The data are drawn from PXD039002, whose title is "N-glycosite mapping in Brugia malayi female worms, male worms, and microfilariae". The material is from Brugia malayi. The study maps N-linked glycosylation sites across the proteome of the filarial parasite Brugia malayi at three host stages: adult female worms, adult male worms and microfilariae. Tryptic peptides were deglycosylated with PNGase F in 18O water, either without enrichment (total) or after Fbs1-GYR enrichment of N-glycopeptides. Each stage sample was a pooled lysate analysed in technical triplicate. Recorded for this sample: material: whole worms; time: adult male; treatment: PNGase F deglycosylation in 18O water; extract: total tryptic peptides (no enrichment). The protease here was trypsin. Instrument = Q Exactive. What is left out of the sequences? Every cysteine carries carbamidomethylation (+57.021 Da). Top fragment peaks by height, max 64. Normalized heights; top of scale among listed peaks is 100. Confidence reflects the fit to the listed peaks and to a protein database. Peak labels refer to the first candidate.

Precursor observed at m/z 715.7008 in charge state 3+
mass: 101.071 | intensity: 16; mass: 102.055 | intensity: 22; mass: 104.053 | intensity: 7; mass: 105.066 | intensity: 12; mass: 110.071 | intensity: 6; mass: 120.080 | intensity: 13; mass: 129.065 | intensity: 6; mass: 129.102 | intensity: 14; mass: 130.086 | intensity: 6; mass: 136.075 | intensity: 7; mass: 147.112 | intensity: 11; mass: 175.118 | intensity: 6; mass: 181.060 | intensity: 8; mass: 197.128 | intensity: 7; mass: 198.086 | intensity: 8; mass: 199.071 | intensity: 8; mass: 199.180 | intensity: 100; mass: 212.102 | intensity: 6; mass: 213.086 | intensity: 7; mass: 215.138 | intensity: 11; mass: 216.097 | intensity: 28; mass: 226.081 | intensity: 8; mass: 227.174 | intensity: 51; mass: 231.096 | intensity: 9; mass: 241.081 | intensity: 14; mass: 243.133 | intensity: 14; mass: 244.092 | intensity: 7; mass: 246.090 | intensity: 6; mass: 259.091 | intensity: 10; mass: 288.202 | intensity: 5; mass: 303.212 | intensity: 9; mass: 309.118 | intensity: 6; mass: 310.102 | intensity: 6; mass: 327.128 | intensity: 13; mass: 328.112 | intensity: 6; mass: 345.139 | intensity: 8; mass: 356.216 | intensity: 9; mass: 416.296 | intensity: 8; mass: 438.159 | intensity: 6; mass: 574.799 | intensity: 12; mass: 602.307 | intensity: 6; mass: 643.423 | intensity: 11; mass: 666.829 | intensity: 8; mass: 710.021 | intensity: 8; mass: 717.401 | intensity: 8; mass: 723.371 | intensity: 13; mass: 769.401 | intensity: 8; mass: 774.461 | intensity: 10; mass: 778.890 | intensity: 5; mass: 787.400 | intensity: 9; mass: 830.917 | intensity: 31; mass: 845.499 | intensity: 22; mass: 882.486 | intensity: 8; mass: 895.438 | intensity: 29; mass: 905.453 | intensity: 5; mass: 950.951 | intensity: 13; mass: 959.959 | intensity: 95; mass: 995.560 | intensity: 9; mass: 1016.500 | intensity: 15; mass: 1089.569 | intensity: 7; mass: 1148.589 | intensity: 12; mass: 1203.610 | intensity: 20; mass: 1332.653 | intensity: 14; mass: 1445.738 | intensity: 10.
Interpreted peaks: 147.112 = y1+, 303.212 = y2+, 416.296 = y3+, 643.423 = y5+, 774.461 = y6+, 845.499 = y7+, 1089.569 = y9+, 1203.610 = y10+, 602.307 = y10++, 1332.653 = y11+, 666.829 = y11++, 1445.738 = y12+, 723.371 = y12++, 787.400 = y13++, 830.917 = y14++, 895.438 = y15++, 959.959 = y16++, 1016.500 = y17++, 227.174 = b2+, 356.216 = b3+, 129.102 = y1-H2O+, 130.086 = y1-NH3+, 778.890 = y13-NH3++, 950.951 = y16-H2O++, 199.180 = a2+, 710.021 = precursor-NH3+++, 198.086 = internal-SQ-H2O, 215.138 = internal-LE-CO, 216.097 = internal-SQ, 226.081 = internal-EN-H2O, 231.096 = internal-EE-CO, 241.081 = internal-EE-H2O, 243.133 = internal-LE, 244.092 = internal-EN, 246.090 = internal-MN, 259.091 = internal-EE, 327.128 = internal-ESQ-H2O, 345.139 = internal-ESQ, 101.071 = imm(Q), 102.055 = imm(E), 104.053 = imm(M)
Candidate: LLEESQLENEDAMNILRK
Posterior probability: 99%
Next best: none close
Formula: C90H153N25O33S; Precursor error: +1.0 ppm; Matched intensity: 80%; Backbone bonds with an ion: 15 of 17; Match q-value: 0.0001; Order not shown by the fragments: E10-D11, N14-I15
Further peaks fit a co-eluting peptide: KVNQAPMILPNQDASIYLK (3+), giving 769.401 = b7+, 882.486 = b8+, 995.560 = b9+, 1148.589 = y10+